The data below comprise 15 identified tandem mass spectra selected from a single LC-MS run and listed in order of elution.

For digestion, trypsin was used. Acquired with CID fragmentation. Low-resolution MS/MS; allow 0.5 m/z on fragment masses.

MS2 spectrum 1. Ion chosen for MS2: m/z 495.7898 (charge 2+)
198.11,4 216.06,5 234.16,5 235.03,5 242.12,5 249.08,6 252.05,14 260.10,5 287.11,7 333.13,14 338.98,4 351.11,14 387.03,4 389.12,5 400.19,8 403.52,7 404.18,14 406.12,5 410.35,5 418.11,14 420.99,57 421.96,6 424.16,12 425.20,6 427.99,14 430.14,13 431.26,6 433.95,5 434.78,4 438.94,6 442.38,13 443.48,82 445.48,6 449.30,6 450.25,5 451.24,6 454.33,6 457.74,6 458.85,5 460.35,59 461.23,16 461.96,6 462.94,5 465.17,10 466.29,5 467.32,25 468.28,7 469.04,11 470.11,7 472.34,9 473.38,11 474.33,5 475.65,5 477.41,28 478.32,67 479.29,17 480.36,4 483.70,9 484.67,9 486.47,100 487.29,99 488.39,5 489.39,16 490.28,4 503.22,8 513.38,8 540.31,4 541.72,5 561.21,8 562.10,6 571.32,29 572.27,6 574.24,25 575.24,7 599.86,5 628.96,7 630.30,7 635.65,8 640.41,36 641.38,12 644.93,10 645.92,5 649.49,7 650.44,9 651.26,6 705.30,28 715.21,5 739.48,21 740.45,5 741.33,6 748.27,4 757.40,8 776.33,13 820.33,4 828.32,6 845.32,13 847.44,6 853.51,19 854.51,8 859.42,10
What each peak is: 640.41: y6, 739.48: y7, 853.51: y8, 252.05: b2, 351.11: b3, 561.21: b5, 757.40: b7, 235.03: b2-NH3, 333.13: b3-H2O or y3, 430.14: y4 or b4-H2O, 486.47: precursor-H2O^2, 641.38: y6+i, 854.51: y8+i
Ranked matches: {"HNVPIPVSK": "95%"}
Residues whose order the peaks leave open: P4-I5, P6-V7, S8-K9

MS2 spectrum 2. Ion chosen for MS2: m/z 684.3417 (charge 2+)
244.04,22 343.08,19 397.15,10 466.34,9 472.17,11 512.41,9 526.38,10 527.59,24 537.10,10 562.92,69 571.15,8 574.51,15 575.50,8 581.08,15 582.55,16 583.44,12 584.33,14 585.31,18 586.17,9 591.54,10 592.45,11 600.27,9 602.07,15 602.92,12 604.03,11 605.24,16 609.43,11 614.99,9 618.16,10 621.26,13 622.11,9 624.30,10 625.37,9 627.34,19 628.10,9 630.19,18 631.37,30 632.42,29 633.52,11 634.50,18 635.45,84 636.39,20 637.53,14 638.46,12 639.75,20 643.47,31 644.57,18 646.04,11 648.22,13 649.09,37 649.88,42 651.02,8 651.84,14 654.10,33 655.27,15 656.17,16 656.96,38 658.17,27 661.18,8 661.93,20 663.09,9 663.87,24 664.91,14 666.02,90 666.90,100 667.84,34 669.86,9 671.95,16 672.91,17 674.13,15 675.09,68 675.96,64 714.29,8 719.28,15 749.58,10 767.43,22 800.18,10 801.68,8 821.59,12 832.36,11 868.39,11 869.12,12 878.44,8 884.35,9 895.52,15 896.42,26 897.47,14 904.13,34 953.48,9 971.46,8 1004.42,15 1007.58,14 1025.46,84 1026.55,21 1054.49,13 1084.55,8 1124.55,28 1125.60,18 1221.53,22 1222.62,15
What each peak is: 397.15: y3, 526.38: y4, 767.43: y6, 896.42: y7, 1025.46: y8, 1124.55: y9, 562.92: y9^2, 244.04: b2, 343.08: b3, 472.17: b4, 714.29: b6, 971.46: b8, 1084.55: b9, 1221.53: b10, 878.44: y7-H2O, 675.09: precursor-H2O^2, 897.47: y7+i, 1026.55: y8+i, 1125.60: y9+i, 1222.62: b10+i
Ranked matches: {"NEVEELQELHK": "99%"}
Residues whose order the peaks leave open: N1-E2

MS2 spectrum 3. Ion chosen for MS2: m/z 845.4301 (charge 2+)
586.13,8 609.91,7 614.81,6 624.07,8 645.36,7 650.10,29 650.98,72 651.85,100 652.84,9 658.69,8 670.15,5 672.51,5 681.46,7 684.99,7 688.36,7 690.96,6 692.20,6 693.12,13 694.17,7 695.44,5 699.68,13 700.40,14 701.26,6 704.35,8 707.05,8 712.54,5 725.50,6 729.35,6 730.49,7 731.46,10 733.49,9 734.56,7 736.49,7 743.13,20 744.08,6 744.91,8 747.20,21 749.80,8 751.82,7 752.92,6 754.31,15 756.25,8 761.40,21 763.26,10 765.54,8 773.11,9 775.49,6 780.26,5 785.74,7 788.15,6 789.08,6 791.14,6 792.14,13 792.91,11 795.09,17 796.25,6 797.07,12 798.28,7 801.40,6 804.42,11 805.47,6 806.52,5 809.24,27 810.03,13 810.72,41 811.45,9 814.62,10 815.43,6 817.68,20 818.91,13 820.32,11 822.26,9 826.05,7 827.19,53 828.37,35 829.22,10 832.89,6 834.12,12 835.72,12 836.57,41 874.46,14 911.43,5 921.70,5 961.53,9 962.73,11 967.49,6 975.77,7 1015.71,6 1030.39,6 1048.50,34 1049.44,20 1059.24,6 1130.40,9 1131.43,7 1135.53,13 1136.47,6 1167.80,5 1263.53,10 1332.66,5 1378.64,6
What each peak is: 704.35: y6, 761.40: y7, 874.46: y8, 961.53: y9, 1048.50: y10, 1263.53: y12, 1378.64: y13, 795.09: y15^2, 729.35: b7, 911.43: b9-H2O, 836.57: precursor-H2O^2, 1049.44: y10+i
Ranked matches: {"TPLDSQSSLGSEEVIK": "90%"}
Residues whose order the peaks leave open: P2-L3, S5-Q6, S11-K16

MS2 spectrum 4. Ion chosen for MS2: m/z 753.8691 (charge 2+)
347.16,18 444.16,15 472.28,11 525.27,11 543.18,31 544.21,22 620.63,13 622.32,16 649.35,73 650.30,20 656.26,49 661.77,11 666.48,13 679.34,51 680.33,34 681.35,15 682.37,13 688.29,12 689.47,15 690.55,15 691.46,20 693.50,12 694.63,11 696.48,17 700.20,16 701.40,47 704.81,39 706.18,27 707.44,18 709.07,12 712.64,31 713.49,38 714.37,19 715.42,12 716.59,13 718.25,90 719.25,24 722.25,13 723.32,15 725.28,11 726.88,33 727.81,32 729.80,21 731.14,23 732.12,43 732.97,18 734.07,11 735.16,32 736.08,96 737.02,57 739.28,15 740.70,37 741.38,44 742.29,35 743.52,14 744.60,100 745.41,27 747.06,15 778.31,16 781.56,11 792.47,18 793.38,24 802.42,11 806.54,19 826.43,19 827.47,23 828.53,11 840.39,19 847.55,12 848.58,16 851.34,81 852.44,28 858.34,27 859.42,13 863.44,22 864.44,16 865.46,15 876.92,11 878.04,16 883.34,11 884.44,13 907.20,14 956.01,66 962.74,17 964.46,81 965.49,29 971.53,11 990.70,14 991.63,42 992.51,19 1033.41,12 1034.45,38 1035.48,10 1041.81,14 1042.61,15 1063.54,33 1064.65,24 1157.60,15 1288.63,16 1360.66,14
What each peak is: 649.35: y5, 851.34: y7, 964.46: y8, 1063.54: y9, 696.48: y13^2, 444.16: b5, 543.18: b6, 656.26: b7, 858.34: b9, 1360.66: b13, 525.27: b6-H2O, 739.28: b8-H2O, 840.39: b9-H2O, 744.60: precursor-H2O^2, 650.30: y5+i, 852.44: y7+i, 859.42: b9+i, 965.49: y8+i, 1064.65: y9+i
Ranked matches: {"DEAGAVITTPEEFK": "90%"}
Residues whose order the peaks leave open: E2-A5, P10-F13

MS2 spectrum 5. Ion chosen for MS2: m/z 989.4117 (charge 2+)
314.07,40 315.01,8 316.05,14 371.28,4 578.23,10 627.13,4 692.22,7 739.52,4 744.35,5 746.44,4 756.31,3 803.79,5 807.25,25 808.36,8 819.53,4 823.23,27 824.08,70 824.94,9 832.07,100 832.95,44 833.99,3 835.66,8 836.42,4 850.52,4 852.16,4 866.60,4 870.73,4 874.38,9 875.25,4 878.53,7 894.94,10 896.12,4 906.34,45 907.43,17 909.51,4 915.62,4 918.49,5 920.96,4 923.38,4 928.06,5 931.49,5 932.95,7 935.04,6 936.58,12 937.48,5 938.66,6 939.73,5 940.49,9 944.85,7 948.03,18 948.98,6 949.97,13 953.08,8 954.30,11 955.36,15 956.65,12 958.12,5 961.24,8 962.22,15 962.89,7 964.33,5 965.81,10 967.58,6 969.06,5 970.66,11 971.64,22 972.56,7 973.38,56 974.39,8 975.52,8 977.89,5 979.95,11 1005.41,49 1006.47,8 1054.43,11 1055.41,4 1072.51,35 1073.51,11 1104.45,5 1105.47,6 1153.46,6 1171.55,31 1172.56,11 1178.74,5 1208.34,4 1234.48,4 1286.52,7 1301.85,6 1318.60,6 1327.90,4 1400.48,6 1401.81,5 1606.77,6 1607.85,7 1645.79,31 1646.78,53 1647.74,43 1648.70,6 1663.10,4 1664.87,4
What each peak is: 578.23: y5, 692.22: y6, 807.25: y7, 906.34: y8, 1005.41: y9, 1104.45: y10, 874.38: b9, 973.38: b10, 1072.51: b11, 1171.55: b12, 1286.52: b13, 1400.48: b14, 955.36: b10-H2O, 1054.43: b11-H2O, 1153.46: b12-H2O, 808.36: y7+i, 875.25: b9+i, 907.43: y8+i, 974.39: b10+i, 1006.47: y9+i, 1055.41: b11-H2O+i, 1073.51: b11+i, 1172.56: b12+i
Ranked matches: {"SGDVDGDDLVVVDNPC(+57.02)AC(+57.02)A": "90%"}
Residues whose order the peaks leave open: S1-L9, P15-A19

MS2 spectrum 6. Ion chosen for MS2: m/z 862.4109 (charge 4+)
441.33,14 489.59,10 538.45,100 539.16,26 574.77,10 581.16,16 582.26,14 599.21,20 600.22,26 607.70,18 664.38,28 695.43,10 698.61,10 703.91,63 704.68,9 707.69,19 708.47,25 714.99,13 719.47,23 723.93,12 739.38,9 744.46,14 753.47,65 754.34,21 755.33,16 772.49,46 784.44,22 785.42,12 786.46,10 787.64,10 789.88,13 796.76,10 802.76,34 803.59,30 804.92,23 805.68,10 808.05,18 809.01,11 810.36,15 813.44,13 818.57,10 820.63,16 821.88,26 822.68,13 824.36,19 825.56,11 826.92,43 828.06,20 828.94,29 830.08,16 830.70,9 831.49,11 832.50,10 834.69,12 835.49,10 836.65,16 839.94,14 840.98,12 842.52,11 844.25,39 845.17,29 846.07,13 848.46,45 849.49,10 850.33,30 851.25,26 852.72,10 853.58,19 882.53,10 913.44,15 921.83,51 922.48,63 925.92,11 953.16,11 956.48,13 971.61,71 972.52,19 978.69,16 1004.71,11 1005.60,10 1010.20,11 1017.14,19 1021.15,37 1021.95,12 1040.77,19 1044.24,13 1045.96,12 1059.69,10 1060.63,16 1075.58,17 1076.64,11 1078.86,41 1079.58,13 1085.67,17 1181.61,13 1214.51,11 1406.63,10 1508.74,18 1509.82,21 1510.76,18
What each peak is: 784.44: y7, 956.48: y9, 1214.51: y11, 828.94: y15^2, 921.83: y17^2, 971.61: y18^2, 1021.15: y19^2, 1078.86: y28^3, 1406.63: b11, 703.91: b11^2, 753.47: b12^2, 802.76: b13^2, 1017.14: b17^2, 1060.63: b18^2, 1181.61: b20^2, 1085.67: y20^2 or y10, 785.42: y7+i
Ranked matches: {"LVVWDKDEEYEVVEGLESLEEGDHGSQISR": "98%"}
Residues whose order the peaks leave open: L1-V2, V3-E11, E14-G15, L16-E17, G22-D23, H24-R30

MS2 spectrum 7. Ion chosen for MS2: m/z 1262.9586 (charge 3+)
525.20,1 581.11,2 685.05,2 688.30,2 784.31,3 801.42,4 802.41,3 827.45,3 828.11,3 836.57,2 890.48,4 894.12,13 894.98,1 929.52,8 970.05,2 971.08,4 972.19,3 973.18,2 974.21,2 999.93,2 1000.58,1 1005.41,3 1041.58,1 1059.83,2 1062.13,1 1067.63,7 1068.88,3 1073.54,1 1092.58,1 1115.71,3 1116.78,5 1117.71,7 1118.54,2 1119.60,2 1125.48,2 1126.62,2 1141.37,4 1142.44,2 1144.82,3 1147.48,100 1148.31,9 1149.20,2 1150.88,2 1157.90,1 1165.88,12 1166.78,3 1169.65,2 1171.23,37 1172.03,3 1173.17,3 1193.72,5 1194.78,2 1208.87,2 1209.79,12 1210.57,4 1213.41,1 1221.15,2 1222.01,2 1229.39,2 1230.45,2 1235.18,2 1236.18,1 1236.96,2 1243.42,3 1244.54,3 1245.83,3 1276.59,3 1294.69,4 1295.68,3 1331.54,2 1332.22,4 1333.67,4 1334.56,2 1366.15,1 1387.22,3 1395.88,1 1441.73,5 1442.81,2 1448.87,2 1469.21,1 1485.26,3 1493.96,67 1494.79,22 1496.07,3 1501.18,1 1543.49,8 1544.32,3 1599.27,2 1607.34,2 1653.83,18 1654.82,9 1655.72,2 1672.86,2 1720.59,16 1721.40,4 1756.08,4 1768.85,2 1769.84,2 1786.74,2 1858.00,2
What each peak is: 890.48: y8, 1193.72: y11, 1294.69: y12, 1441.73: y13, 1653.83: y15, 827.45: y15^2, 1493.96: y27^2, 1543.49: y28^2, 1607.34: y29^2, 1720.59: y31^2, 1147.48: y31^3, 1171.23: y32^3, 801.42: b7, 1125.48: b10, 1067.63: b19^2, 1276.59: y12-H2O, 1126.62: b10+i, 1194.78: y11+i, 1295.68: y12+i, 1442.81: y13+i, 1654.82: y15+i
Ranked matches: {"YIAPEQVPVQFGGLFKEDDPDFTTSDSVTELTIK": "99%"}
Residues whose order the peaks leave open: Y1-I2, P4-E5, P8-Q10, F11-D19, P20-D21, T24-D26, S27-K34

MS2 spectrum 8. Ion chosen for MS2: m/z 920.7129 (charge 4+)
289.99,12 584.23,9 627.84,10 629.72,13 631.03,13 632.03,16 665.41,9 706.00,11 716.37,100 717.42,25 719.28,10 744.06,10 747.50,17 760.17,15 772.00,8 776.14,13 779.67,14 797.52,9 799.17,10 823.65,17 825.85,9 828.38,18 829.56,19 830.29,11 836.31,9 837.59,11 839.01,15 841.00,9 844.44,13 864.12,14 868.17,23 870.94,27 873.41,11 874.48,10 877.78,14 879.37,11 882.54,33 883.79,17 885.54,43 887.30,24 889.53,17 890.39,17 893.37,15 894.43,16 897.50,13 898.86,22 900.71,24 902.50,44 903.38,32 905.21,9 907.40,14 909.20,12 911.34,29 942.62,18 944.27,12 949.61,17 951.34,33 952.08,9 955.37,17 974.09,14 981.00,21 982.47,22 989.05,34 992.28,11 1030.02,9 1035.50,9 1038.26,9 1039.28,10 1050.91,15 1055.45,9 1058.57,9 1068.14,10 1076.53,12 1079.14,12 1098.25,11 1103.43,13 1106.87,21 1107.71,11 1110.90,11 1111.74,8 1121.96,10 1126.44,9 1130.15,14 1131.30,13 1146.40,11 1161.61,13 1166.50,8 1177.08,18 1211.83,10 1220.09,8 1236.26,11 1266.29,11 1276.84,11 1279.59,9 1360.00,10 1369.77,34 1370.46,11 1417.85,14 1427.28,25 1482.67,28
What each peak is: 716.37: y6, 829.56: y7, 1050.91: y18^2, 1035.50: b10, 949.61: b18^2, 1276.84: b23^2, 1369.77: b25^2, 1482.67: b27^2, 942.62: y8 or y16^2, 717.42: y6+i
Ranked matches: {"IVGLHQNTATESTDITDTWEPLEEGLLPLETTR": "90%"}
Residues whose order the peaks leave open: I1-T10, E11-I15, T16-T18, W19-E23, E24-G25, P28-R33

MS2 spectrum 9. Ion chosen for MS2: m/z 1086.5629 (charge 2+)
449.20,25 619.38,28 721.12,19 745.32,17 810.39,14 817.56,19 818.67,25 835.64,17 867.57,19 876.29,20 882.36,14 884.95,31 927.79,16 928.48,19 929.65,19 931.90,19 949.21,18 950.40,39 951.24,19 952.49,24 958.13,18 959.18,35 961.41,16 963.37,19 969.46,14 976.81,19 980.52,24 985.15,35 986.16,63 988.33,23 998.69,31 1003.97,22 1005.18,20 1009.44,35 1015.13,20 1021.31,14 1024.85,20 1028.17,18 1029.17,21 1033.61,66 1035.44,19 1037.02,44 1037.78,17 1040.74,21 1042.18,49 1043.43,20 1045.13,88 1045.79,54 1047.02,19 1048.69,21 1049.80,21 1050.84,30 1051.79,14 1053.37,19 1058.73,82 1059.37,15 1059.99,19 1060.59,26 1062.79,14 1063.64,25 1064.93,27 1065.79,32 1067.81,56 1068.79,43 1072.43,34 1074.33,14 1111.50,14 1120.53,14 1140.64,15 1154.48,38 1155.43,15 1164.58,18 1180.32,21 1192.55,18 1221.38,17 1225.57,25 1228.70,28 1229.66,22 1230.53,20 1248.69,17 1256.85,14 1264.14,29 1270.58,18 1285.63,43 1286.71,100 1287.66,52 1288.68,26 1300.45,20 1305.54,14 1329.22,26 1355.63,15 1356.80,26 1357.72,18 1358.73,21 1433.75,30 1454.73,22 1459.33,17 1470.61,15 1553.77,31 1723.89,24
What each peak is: 449.20: y5, 619.38: y7, 817.56: y9, 1355.63: b12, 1454.73: b13, 1553.77: b14, 1723.89: b16, 963.37: b9-NH3, 952.49: a9, 980.52: y10 or b9, 1192.55: b11 or y12
Ranked matches: {"(-17.03)-QVVQSPENDIVYVVGIAGSSK": "90%"}
Residues whose order the peaks leave open: Q1-Y12, G15-I16, A17-K21

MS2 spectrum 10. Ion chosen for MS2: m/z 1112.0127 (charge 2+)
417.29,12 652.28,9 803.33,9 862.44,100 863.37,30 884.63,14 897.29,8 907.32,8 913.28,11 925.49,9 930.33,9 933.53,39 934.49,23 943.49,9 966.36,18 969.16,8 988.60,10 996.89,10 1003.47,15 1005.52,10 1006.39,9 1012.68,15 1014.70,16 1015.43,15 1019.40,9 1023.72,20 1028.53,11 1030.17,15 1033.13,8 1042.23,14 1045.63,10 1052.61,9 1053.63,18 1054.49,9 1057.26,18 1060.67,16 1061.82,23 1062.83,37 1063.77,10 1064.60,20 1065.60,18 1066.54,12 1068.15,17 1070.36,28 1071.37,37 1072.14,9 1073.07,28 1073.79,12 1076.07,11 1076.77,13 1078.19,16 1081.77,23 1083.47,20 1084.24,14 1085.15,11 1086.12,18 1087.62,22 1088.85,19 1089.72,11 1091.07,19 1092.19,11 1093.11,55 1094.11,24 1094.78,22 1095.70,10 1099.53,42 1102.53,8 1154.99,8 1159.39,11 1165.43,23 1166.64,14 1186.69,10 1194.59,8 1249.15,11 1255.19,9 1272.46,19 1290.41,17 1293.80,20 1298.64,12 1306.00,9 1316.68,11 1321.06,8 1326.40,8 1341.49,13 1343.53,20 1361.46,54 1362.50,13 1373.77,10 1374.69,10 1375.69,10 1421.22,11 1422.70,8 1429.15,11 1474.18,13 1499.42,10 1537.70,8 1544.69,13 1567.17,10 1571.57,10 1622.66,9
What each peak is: 652.28: y5, 862.44: y7, 933.53: y8, 1064.60: y9, 1165.43: y10, 1293.80: y11, 1422.70: y12, 1622.66: y14, 930.33: b8, 1159.39: b10, 1290.41: b11, 1361.46: b12, 1571.57: b14, 913.28: b8-NH3, 1272.46: b11-H2O, 1343.53: b12-H2O, 863.37: y7+i, 934.49: y8+i, 1362.50: b12+i
Ranked matches: {"DDQQNSLEQTMAPIMQAFR": "99%"}
Residues whose order the peaks leave open: D1-N5, S6-L7, P13-I14, M15-R19

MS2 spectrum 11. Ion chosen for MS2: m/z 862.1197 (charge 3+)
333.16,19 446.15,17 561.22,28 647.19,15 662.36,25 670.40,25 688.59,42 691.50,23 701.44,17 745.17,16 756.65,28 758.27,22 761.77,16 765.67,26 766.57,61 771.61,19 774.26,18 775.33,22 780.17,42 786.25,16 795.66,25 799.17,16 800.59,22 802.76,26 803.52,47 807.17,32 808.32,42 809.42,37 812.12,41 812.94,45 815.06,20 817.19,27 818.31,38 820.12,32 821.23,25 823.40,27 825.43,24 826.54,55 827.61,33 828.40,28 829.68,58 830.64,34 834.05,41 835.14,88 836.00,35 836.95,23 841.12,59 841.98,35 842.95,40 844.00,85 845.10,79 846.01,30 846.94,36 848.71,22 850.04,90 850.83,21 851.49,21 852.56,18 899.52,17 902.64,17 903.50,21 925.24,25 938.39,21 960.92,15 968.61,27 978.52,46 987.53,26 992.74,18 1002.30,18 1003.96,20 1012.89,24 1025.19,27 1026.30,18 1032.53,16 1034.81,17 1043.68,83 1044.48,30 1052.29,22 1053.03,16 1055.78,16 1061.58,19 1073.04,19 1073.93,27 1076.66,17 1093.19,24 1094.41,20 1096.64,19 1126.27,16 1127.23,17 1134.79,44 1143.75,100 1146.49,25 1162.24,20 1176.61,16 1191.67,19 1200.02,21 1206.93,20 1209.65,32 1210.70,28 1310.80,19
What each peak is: 333.16: y3, 446.15: y4, 561.22: y5, 662.36: y6, 775.33: y7, 903.50: y8, 1032.53: y9, 1146.49: y10, 688.59: y12^2, 745.17: y13^2, 780.17: y14^2, 1043.68: y19^2, 1093.19: y20^2, 1143.75: y21^2, 968.61: b9, 1096.64: b11, 1209.65: b12, 1310.80: b13, 1210.70: b12+i
Ranked matches: {"NAITVLQDLGALTQNEQLTDLGEK": "99%"}
Residues whose order the peaks leave open: N1-I3, L6-L9, G22-K24

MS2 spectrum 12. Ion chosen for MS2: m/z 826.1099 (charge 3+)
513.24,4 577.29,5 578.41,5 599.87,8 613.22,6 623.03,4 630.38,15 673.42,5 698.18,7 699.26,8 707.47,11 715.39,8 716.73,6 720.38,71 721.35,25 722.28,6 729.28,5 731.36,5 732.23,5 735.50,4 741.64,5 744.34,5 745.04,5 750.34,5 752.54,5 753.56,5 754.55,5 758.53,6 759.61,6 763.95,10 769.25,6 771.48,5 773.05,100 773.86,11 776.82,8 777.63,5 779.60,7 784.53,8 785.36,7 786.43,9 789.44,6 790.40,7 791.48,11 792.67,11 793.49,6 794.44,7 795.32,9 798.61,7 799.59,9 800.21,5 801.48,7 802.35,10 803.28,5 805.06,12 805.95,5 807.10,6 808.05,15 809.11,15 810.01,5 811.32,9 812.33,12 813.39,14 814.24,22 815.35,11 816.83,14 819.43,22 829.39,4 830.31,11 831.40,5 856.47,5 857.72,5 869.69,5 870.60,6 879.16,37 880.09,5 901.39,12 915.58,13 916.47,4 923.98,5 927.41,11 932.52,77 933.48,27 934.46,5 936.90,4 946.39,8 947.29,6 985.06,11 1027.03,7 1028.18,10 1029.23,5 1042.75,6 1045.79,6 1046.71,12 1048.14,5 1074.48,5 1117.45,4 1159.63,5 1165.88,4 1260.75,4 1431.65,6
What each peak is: 720.38: y6, 819.43: y7, 932.52: y8, 1159.63: y10, 1260.75: y11, 923.98: y17^2, 630.38: b6, 731.36: b7, 830.31: b8, 901.39: b9, 1117.45: b11, 1431.65: b14, 773.05: b15^2, 879.16: b17^2, 927.41: b18^2, 513.24: b5-H2O, 613.22: b6-NH3, 812.33: b8-H2O, 813.39: b8-NH3, 707.47: b14-H2O^2, 763.95: b15-H2O^2, 802.35: y7-NH3 or a8, 721.35: y6+i, 831.40: b8+i, 933.48: y8+i
Ranked matches: {"SLTNDVTVADTVTNIIVPTFDIK": "99%"}
Residues whose order the peaks leave open: S1-V6, D10-T11, T19-K23

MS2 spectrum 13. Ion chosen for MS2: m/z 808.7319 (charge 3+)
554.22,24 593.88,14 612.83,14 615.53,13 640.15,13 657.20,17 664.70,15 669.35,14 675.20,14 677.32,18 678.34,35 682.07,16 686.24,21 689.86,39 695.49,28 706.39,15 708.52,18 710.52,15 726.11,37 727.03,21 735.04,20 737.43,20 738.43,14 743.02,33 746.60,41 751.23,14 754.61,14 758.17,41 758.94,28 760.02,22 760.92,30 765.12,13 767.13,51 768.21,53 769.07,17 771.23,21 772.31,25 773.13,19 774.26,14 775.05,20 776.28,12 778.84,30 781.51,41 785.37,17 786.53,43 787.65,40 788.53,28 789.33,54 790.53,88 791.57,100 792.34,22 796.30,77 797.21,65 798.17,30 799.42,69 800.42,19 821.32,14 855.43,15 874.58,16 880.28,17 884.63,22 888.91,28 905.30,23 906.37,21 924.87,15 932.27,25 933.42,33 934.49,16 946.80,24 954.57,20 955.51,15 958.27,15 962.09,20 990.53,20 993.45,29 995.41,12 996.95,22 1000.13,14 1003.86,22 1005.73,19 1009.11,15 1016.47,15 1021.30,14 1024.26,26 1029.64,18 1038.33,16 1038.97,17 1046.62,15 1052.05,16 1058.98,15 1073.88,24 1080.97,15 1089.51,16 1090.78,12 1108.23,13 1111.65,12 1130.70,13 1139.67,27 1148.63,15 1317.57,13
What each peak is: 678.34: y6, 993.45: y9, 689.86: y13^2, 746.60: y14^2, 884.63: y16^2, 1005.73: y18^2, 786.53: b7, 933.42: b8, 1046.62: b9, 1317.57: b12, 1139.67: b21^2, 934.49: b8+i
Ranked matches: {"VSEVELEFLTGINSVEDDVAMK": "90%"}
Residues whose order the peaks leave open: V1-V4, E5-L6, T10-I12, S14-E16, D17-M21

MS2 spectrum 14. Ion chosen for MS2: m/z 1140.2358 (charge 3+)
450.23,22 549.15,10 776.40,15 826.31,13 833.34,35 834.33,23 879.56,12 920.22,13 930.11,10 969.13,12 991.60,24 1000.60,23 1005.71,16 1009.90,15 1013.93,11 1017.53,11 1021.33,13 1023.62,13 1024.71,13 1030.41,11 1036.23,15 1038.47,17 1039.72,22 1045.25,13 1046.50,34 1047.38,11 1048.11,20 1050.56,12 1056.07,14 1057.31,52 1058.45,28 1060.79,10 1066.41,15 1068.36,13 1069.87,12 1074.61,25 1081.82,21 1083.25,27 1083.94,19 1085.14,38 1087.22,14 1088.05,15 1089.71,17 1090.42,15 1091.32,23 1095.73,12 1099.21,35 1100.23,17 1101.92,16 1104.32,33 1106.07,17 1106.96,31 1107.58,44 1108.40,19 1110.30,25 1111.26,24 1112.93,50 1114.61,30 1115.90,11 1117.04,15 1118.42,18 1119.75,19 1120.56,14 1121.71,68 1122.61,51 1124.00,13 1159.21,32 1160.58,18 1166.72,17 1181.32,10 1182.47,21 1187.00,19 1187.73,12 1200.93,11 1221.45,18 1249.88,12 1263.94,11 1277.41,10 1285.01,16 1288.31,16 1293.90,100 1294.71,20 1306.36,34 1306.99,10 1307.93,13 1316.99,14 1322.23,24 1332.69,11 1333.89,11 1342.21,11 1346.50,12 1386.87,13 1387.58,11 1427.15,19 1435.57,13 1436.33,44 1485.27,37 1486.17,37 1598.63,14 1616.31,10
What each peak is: 450.23: y3, 549.15: y4, 776.40: y6, 833.34: y7, 1046.50: y9, 1159.21: y10, 1306.36: y11, 1030.41: b9, 1000.60: b18^2, 1057.31: b19^2, 1187.00: b21^2, 1293.90: b23^2, 1322.23: b24^2, 1485.27: b27^2, 1598.63: b14-H2O, 1435.57: b26^2 or y25^2, 834.33: y7+i, 1047.38: y9+i
Ranked matches: {"TVYVSDIDHQVTEEQLAALFINVGQVVDC(+57.02)R": "90%"}
Residues whose order the peaks leave open: T1-H9, Q10-A18, N22-V23, Q25-V26, D28-R30

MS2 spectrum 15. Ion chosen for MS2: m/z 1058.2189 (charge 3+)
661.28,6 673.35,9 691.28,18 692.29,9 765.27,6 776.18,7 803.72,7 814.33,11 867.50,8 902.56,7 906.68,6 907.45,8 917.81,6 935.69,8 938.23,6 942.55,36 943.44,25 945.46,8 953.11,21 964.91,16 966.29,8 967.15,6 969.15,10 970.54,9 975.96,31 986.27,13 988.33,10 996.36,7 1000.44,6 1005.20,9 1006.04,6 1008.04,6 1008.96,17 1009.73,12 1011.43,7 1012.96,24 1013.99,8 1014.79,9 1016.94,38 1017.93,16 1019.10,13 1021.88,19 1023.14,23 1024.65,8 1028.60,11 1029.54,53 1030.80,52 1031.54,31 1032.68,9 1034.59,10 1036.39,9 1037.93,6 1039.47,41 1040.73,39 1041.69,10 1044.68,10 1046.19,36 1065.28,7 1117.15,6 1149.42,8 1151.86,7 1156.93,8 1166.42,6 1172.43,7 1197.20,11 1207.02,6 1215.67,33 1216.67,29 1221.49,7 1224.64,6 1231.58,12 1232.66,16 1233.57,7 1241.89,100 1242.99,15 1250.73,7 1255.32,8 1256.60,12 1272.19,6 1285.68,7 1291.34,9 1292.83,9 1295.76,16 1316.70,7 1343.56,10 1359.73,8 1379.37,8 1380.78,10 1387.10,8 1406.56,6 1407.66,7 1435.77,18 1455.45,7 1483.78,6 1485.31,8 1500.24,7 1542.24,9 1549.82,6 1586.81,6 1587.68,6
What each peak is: 661.28: y7, 942.55: y10, 1029.54: y11, 1215.67: y12, 1316.70: y13, 1241.89: y24^2, 691.28: b6, 1256.60: b23^2, 1485.31: b28^2, 673.35: b6-H2O, 970.54: b18-H2O^2, 1291.34: y25^2 or b24-H2O^2, 692.29: b6+i, 943.44: y10+i, 1216.67: y12+i
Ranked matches: {"VESEFVPLYSTYGIGLTTWSPLASGVLTGK": "90%"}
Residues whose order the peaks leave open: V1-V6, P7-T17, P21-A23, S24-T28, G29-K30